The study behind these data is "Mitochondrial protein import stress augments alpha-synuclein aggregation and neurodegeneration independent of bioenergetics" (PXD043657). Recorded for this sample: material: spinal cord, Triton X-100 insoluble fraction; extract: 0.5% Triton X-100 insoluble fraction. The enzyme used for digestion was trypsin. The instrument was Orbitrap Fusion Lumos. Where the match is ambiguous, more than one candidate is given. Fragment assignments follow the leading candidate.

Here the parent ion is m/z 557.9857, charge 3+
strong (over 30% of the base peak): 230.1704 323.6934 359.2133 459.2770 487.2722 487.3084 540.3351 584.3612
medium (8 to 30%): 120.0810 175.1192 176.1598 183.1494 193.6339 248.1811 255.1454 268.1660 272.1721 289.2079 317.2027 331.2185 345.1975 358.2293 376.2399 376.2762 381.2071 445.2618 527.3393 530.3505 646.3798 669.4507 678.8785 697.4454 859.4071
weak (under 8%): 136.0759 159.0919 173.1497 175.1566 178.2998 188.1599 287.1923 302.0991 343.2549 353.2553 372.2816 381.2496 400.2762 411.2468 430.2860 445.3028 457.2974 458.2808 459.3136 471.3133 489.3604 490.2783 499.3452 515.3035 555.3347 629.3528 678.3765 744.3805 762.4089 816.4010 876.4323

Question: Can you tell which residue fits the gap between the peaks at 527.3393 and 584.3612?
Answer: The interval measures 57.0219 and matches glycine (G), residue mass 57.0215.

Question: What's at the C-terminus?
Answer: Arginine, i.e. R.

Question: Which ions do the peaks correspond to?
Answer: 175.1192 y1 +R | 272.1721 y2 +P | 646.3798 y5 +AFR | 323.6934 y5^2+ | 381.2071 y6^2+ +D | 876.4323 y7 +D | 678.3765 y12^2+ | 317.2027 b1 +[+229.1629]-S | 527.3393 b3 +PL | 584.3612 b4 +G | 697.4454 b5 +L | 255.1454 y2-17 | 411.2468 y3-17 | 629.3528 y5-17 | 744.3805 y6-17 | 859.4071 y7-17 | 289.2079 a1 | 499.3452 a3 | 669.4507 a5 | 268.1660 int. PLG | 302.0991 int. DDA | 381.2496 int. PLGL | 120.0810 imm. F | 230.1704 whole tag

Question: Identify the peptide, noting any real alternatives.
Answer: [+229.1629]-SPLGLVDDAFRPR 0.99

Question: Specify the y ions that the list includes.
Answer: y1, y2, y5, y6, y7 and y12.

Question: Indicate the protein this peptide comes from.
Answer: Synaptopodin-2 (Synpo2, E9Q1U2), residues 1132 to 1144.